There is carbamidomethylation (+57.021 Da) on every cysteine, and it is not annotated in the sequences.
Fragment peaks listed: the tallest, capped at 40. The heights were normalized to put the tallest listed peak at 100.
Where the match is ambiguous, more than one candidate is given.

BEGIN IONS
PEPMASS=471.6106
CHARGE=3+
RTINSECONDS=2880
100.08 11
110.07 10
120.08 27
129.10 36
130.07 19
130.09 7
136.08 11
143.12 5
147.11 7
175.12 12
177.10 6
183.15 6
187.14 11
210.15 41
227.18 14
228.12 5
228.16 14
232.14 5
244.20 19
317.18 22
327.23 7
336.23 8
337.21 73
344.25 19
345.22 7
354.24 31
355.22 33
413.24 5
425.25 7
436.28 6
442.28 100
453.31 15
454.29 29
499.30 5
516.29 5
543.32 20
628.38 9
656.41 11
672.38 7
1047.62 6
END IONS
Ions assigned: 175.12 [y1 +R] | 232.14 [y2 +G] | 345.22 [y3 +L] | 442.28 [y4 +P] | 543.32 [y5 +T] | 656.41 [y6 +L] | 129.10 [b2++ +KK] | 425.25 [y4-NH3]
Ranked matches:
- KKWWQLTPLGR | 99%
Modifications: none
Calculated monoisotopic mass: 1411.8088 Da
Precursor mass error: +0.8 ppm
Bond coverage: 7 of 10
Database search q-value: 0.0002
Source protein: Sorbose reductase SOU1 (SOU1, P87219)
Species: Candida albicans
Observed mass: 1411.810 Da
Stretches of unproven order: W3-Q5

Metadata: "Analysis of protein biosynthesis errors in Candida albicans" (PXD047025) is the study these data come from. Biological source: Candida albicans. Conditions of this sample: strain: T0; genotype: wild type; material: cells; medium: YPD; time: exponential phase (OD 1.0-1.5). Digestion: trypsin. Spectra were acquired on Q Exactive.